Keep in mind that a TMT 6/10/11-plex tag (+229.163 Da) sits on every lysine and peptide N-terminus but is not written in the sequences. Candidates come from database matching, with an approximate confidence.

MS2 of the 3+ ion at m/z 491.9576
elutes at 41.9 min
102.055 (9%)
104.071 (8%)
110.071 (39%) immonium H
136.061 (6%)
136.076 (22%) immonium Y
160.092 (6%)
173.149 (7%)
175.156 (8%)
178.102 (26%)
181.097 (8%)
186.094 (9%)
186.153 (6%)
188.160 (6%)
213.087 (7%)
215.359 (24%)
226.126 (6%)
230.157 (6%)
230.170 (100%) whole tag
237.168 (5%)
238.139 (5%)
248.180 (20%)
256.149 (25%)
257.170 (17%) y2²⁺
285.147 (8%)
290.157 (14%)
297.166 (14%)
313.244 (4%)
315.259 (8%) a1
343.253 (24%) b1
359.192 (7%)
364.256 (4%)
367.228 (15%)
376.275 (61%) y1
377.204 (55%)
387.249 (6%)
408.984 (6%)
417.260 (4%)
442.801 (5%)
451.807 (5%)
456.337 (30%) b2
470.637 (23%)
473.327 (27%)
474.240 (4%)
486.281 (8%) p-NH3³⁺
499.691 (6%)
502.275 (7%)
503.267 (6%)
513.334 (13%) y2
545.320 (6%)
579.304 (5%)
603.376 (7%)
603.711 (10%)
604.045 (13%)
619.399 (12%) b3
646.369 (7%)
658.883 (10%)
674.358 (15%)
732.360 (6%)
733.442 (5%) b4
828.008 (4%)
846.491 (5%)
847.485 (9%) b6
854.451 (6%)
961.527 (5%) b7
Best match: IIYNGGNHK
Reliability: 0.99
Modifications: only the fixed ones | Molecular formula: C61[13C]8H110N16[15N]2O17 | Error: +0.3 ppm | Share of listed intensity explained: 41% | Cleavages seen: 7 of 8 | Taxon: Homo sapiens | Termini: one end was not made by the enzyme | Order not shown by the fragments: none

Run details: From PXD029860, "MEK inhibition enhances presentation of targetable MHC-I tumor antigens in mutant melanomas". Sample from Homo sapiens. The study asks how MEK inhibition changes the repertoire of MHC-I-presented peptides in NRAS or BRAF mutant melanoma cell lines. Quantitative immunopeptidomics, with ubiquitination and protein expression profiling, compared MEK inhibitor-treated cells with controls to find upregulated tumor antigens that can then be targeted with pMHC-specific T cell engagers and antibody drug conjugates. Recorded for this sample: strain: IPC-298; material: melanoma cells. The peptides result from digestion with trypsin. Fragmentation by HCD; spectra measured on Orbitrap Exploris 480.